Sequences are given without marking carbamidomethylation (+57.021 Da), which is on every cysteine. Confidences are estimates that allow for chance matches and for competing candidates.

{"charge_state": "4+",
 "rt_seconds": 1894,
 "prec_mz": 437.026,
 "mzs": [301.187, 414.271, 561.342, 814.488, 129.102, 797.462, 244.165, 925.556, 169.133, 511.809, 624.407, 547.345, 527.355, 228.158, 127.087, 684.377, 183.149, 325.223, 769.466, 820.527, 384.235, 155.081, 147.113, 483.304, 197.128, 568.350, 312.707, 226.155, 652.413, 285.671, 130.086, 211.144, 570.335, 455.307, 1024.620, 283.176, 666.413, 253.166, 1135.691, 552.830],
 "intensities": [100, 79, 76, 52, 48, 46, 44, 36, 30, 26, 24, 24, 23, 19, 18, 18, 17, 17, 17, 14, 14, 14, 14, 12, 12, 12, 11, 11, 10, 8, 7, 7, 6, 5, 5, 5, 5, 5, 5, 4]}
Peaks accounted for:
127.087  b2-17^2
129.102  y1-18
130.086  y1-17
147.113  y1
155.081  int. GP
169.133  int. PV-28
183.149  int. PL-28
197.128  int. PV
211.144  int. PL
226.155  y2-18
244.165  y2
253.166  b2-17
283.176  y3-18
285.671  b5^2
301.187  y3
312.707  y6^2
325.223  int. KPV
384.235  b3
414.271  y4
455.307  a4
483.304  b4
511.809  b9^2
527.355  y5
552.830  b10-17^2
561.342  b10^2
570.335  b5
624.407  y6
666.413  b12^2
684.377  b6
769.466  a7
797.462  b7
820.527  y8
925.556  b8
Best match: LRNVSNLKPVPLIGPK
Confidence in the match: near certain
Modified residues: none | Calculated mass: 1744.0723 Da | Share of listed intensity explained: 86% | Bond coverage: 13 of 15 | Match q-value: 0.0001 | Protein: Saccharopine dehydrogenase-like oxidoreductase (SCCPDH, Q8NBX0) | Position in protein: 213-228 | Residues whose order the peaks leave open: L1-N3

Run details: The origin of the sample is Homo sapiens. Conditions of this sample: material: right atrium biopsy; clinical group: mitral valve regurgitation; fraction: 7. The protease used was trypsin. Mass spectrometer: Q Exactive. Fragmentation method: HCD.